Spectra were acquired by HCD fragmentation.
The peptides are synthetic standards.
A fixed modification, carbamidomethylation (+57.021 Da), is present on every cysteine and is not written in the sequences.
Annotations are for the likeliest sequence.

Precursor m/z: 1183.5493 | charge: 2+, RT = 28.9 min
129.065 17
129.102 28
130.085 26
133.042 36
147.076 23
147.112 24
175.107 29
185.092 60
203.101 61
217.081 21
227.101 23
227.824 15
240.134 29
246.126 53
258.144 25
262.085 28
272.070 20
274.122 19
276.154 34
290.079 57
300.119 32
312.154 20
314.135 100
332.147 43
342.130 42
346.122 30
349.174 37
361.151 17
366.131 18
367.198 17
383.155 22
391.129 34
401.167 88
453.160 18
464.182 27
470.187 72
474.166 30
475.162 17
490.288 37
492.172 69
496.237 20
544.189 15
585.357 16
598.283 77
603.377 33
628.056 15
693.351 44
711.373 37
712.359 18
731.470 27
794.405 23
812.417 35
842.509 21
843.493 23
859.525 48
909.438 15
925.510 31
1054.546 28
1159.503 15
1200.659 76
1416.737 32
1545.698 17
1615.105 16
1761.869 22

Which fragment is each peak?
129.102 -> y1-H2O | 130.085 -> y1-NH3 | 133.042 -> Imm-C(cam) | 147.112 -> y1 | 175.107 -> a2 | 185.092 -> b2-H2O | 203.101 -> b2 | 258.144 -> y2-H2O | 276.154 -> y2 | 314.135 -> b3-H2O | 332.147 -> b3 | 342.130 -> int. PED | 391.129 -> int. TEC | 464.182 -> a4 | 470.187 -> int. PEDQ | 474.166 -> b4-H2O | 490.288 -> y4 | 492.172 -> b4 | 585.357 -> y5-H2O | 598.283 -> int. PEDQK | 603.377 -> y5 | 711.373 -> int. PEDQKL | 731.470 -> y6 | 842.509 -> y7-NH3 | 859.525 -> y7 | 1200.659 -> y10 | 1416.737 -> y12 | 1761.869 -> y15

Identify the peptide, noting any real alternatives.
1. TTECISEESEPEDQKLTLEK | 99%

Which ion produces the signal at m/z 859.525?
Ion y7 is the peak at m/z 859.525: the last 7 residues (QKLTLEK), charge 1+.